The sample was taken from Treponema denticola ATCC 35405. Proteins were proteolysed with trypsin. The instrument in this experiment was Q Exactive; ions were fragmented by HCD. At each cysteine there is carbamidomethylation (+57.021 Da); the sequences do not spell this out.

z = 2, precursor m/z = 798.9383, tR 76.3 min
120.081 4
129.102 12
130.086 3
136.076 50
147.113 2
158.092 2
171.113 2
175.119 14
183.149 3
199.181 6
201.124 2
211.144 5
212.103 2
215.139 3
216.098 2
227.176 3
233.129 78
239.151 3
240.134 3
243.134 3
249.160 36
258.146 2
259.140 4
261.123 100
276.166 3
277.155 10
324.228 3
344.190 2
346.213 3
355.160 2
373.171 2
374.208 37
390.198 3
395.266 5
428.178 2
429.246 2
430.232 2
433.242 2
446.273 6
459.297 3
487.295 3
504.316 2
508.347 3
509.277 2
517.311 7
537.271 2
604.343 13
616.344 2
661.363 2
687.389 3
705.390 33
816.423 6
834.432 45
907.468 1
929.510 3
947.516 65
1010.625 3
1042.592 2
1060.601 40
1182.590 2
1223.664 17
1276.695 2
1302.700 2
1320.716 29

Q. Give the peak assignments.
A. 136.076 is immonium Y | 158.092 is y1-NH3 | 171.113 is int(GL) | 175.119 is y1 | 183.149 is int(IP-CO) | 199.181 is int(II-CO) | 211.144 is int(IP) | 215.139 is int(LT) | 216.098 is int(SAG) | 227.176 is int(II) | 233.129 is int(PY-CO) | 243.134 is int(IE) | 249.160 is a2 | 261.123 is int(PY) | 276.166 is y2 | 277.155 is b2 | 344.190 is y7-H2O^2+ | 346.213 is a3 | 374.208 is b3 | 429.246 is y4-NH3 | 446.273 is y4 | 487.295 is int(IPYI) | 509.277 is a4 | 517.311 is y5 | 537.271 is b4 | 604.343 is y6 | 705.390 is y7 | 816.423 is y8-H2O | 834.432 is y8 | 929.510 is y9-H2O | 947.516 is y9 | 1042.592 is y10-H2O | 1060.601 is y10 | 1223.664 is y11 | 1302.700 is y12-H2O | 1320.716 is y12

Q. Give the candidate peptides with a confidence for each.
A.
- YIPYIIETSAGLTR (99%)

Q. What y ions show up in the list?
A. y1, y2, y4, y5, y6, y7, y8, y9, y10, y11 and y12.